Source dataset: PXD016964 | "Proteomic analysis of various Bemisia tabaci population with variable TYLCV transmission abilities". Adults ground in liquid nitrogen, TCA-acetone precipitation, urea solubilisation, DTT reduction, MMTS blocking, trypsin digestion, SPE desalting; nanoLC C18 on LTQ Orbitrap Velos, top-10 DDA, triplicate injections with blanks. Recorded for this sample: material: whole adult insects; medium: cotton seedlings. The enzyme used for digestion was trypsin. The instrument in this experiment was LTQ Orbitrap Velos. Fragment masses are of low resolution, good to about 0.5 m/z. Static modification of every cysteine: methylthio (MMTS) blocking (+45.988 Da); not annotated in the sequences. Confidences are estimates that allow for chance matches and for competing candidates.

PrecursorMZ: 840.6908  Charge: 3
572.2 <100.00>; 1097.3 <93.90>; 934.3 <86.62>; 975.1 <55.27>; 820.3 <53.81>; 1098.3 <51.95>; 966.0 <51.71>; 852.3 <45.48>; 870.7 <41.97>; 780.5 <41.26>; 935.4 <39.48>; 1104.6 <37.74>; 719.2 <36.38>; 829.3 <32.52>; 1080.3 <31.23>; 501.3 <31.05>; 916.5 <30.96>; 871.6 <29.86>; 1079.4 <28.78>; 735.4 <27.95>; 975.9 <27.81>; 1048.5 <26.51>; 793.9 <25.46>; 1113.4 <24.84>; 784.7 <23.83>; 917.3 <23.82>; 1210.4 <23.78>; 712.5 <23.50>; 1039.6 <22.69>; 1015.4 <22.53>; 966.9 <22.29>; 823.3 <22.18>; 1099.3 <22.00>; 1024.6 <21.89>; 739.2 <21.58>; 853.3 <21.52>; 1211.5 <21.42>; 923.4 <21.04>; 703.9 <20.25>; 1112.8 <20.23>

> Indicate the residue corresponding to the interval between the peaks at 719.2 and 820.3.
Spacing 101.1 -> threonine (T), residue mass 101.0.

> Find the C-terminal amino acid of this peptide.
Lysine (K)

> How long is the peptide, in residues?
21 residues.

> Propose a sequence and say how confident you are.
AKDGTVPEECYALYNTFFECK
Est. probability: 99%

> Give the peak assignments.
ion	m/z
b6 or y4	572.2
y8	1097.3
y7	934.3
b17^2+ or y15^2+	975.1
y6	820.3
y8 iso1	1098.3
b17-H2O^2+ or y15-H2O^2+	966.0
y7 iso1	935.4
y5	719.2
y8-H2O	1079.4
b18^2+	1048.5
b14^2+	793.9
b19^2+	1113.4
y9	1210.4
b13^2+	712.5
b18-H2O^2+	1039.6
y16-H2O^2+	1015.4
y16^2+	1024.6
y9 iso1	1211.5

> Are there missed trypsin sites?
It contains 1, located after K2.

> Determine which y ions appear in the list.
y5, y6, y7, y8, y9 and y16.